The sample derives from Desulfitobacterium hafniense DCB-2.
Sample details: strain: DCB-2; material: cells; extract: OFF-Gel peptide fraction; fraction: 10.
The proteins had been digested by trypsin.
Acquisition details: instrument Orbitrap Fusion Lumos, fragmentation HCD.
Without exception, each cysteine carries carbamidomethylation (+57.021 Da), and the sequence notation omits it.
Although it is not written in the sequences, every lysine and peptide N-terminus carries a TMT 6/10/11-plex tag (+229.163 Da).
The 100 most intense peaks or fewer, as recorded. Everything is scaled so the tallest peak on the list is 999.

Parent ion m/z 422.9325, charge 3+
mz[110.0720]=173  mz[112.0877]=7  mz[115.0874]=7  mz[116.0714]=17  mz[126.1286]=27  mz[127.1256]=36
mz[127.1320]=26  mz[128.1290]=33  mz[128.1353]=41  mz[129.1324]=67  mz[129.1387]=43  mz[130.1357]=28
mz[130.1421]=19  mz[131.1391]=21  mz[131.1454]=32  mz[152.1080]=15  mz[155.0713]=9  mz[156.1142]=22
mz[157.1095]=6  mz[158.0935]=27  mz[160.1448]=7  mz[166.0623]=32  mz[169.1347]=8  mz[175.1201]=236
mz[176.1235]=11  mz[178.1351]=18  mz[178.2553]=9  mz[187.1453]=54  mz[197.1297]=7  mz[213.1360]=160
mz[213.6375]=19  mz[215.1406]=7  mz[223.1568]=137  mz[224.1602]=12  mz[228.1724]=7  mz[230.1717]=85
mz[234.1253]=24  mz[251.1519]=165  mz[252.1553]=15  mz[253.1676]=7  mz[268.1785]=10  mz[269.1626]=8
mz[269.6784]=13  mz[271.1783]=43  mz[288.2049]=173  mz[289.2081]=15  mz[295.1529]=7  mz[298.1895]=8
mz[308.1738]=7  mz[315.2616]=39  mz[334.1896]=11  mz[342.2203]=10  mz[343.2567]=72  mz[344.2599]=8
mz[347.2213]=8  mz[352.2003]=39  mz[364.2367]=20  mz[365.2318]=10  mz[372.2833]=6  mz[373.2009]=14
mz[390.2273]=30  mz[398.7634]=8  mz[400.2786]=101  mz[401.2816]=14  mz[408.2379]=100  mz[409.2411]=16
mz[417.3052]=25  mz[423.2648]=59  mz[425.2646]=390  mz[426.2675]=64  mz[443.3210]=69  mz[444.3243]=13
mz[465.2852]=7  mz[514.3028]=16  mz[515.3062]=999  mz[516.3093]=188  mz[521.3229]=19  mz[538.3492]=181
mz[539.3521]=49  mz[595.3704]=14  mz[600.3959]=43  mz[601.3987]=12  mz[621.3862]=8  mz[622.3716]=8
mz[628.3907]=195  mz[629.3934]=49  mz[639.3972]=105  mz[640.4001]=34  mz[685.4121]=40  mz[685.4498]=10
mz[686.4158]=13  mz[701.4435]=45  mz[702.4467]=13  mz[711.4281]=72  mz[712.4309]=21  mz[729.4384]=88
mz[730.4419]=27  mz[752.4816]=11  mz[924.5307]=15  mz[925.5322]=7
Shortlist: {"LGDLTIHIR": "very strong"}
Modifications: only the fixed ones | Chemical formula: C54[13C]4H100N15[15N]O15 | Intensity explained: 90% | Cleavages seen: 8 of 8 | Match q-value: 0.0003 | Protein match: Methyl-accepting chemotaxis sensory transducer (Dhaf_4636, B8FXN6) | Residues: 112-120 | Taxon: Desulfitobacterium hafniense | Order taken from the database: none
Fragment assignments:
110.07  imm H
112.09  imm R-NH3
126.13  reporter
127.13  reporter
127.13  reporter
128.13  reporter
128.14  reporter
129.13  reporter
129.14  reporter
130.14  reporter
130.14  reporter
131.14  reporter
131.15  reporter
157.11  y(1)-H2O
158.09  y(1)-NH3
175.12  y(1)
176.12  y(1) M+1
187.15  LT-CO internal
197.13  LT-H2O internal
213.14  y(3)++
213.64  y(3)++ M+1
215.14  LT internal
223.16  IH-CO internal
224.16  IH-CO internal M+1
230.17  cleaved tag
251.15  IH internal
252.16  IH internal M+1
269.68  y(4)++
271.18  y(2)-NH3
288.20  y(2)
289.21  y(2) M+1
315.26  a(1)
334.19  TIH-H2O internal
343.26  b(1)
344.26  b(1) M+1
352.20  TIH internal
364.24  IHI internal
372.28  a(2)
400.28  b(2)
401.28  b(2) M+1
408.24  y(3)-NH3
409.24  y(3)-NH3 M+1
425.26  y(3)
426.27  y(3) M+1
465.29  LTIH internal
515.31  b(3)
516.31  b(3) M+1
521.32  y(4)-NH3
538.35  y(4)
539.35  y(4) M+1
600.40  a(4)
601.40  a(4) M+1
621.39  y(5)-H2O
622.37  y(5)-NH3
628.39  b(4)
629.39  b(4) M+1
639.40  y(5)
640.40  y(5) M+1
701.44  a(5)
702.45  a(5) M+1
711.43  b(5)-H2O
712.43  b(5)-H2O M+1
729.44  b(5)
730.44  b(5) M+1
752.48  y(6)
924.53  y(8)
925.53  y(8) M+1